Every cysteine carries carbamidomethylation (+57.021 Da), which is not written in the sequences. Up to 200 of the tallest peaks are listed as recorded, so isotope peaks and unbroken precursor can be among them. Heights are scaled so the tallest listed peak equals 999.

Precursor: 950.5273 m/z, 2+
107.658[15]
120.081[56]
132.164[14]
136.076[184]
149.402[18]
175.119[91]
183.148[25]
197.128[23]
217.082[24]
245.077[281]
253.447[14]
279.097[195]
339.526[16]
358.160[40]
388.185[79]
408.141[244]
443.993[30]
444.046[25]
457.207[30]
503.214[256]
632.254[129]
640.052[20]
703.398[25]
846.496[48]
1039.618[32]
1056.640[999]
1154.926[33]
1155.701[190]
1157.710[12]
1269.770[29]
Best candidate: [Gln->pyro-Glu]-QIYDEIVPISTELLKR (very likely, 90%)
Modified residues: cyclisation to pyroglutamate on the N-terminus
Precursor mass error: +2.5 ppm
Explained intensity: 89%
Cleavages seen: 7 of 15
Interpreted peaks: y1 175.119 | y7 846.496 | y9 1056.640 | y10 1155.701 | b3 388.185 | b4 503.214 | b5 632.254 | y9-NH3 1039.618 | a2 197.128 | int DE-CO 217.082 | int DE 245.077 | int YD 279.097 | int DEI 358.160 | int YDE 408.141 | imm(Y) 136.076

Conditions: Sample details: material: cell pellet. Enzyme: trypsin. Analysis was carried out on Q Exactive.